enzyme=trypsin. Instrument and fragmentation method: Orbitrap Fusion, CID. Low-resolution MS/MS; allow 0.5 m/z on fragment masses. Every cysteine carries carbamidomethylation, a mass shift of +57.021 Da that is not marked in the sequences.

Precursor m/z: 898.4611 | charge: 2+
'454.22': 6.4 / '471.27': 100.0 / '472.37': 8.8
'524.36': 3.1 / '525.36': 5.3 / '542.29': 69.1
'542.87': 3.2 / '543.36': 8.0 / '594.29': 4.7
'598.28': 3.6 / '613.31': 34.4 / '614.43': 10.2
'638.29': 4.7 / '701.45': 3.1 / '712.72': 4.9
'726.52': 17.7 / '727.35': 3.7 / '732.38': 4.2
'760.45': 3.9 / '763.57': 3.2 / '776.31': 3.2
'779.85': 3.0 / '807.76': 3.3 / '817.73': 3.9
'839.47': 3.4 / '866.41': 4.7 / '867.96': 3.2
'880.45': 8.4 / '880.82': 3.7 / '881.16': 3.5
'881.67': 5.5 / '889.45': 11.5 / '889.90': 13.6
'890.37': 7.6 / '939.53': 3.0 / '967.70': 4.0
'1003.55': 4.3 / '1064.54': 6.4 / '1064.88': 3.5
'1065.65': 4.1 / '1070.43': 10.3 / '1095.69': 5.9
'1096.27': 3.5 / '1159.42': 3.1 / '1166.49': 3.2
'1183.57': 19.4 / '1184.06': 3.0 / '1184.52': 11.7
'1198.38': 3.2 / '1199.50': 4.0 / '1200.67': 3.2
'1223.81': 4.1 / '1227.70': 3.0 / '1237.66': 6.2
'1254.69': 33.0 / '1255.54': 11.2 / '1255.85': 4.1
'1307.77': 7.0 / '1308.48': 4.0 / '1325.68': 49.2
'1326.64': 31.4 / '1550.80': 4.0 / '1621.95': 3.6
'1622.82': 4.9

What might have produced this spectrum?
GAMGQQQQQLLAAPQAR
Confidence: near certain, 99%

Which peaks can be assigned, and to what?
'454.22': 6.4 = y4-NH3 / '471.27': 100.0 = y4 / '472.37': 8.8 = y4 iso1
'524.36': 3.1 = y5-H2O / '525.36': 5.3 = y5-NH3 / '542.29': 69.1 = y5
'542.87': 3.2 = unassigned / '543.36': 8.0 = unassigned / '594.29': 4.7 = unassigned
'598.28': 3.6 = unassigned / '613.31': 34.4 = y6 / '614.43': 10.2 = y6 iso1
'638.29': 4.7 = unassigned / '701.45': 3.1 = b7 / '712.72': 4.9 = unassigned
'726.52': 17.7 = y7 / '727.35': 3.7 = y7 iso1 / '732.38': 4.2 = unassigned
'760.45': 3.9 = unassigned / '763.57': 3.2 = unassigned / '776.31': 3.2 = unassigned
'779.85': 3.0 = unassigned / '807.76': 3.3 = unassigned / '817.73': 3.9 = unassigned
'839.47': 3.4 = y8 / '866.41': 4.7 = unassigned / '867.96': 3.2 = unassigned
'880.45': 8.4 = unassigned / '880.82': 3.7 = unassigned / '881.16': 3.5 = unassigned
'881.67': 5.5 = unassigned / '889.45': 11.5 = prec-H2O²⁺ / '889.90': 13.6 = unassigned
'890.37': 7.6 = unassigned / '939.53': 3.0 = b9-H2O / '967.70': 4.0 = y9
'1003.55': 4.3 = unassigned / '1064.54': 6.4 = unassigned / '1064.88': 3.5 = unassigned
'1065.65': 4.1 = unassigned / '1070.43': 10.3 = b10 / '1095.69': 5.9 = y10
'1096.27': 3.5 = unassigned / '1159.42': 3.1 = unassigned / '1166.49': 3.2 = b11-NH3
'1183.57': 19.4 = b11 / '1184.06': 3.0 = unassigned / '1184.52': 11.7 = unassigned
'1198.38': 3.2 = unassigned / '1199.50': 4.0 = unassigned / '1200.67': 3.2 = unassigned
'1223.81': 4.1 = y11 / '1227.70': 3.0 = unassigned / '1237.66': 6.2 = b12-NH3
'1254.69': 33.0 = b12 / '1255.54': 11.2 = b12 iso1 / '1255.85': 4.1 = unassigned
'1307.77': 7.0 = b13-H2O / '1308.48': 4.0 = unassigned / '1325.68': 49.2 = b13
'1326.64': 31.4 = b13 iso1 / '1550.80': 4.0 = b15 / '1621.95': 3.6 = b16
'1622.82': 4.9 = unassigned

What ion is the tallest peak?
The ion y4 accounts for m/z 471.27: the last 4 residues (PQAR), charge 1+.

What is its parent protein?
Association with the SNF1 complex (ASC) domain-containing protein (AB1Y20_016648, A0AB34IDC8), residues 233 to 249.

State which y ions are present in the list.
y4, y5, y6, y7, y8, y9, y10 and y11.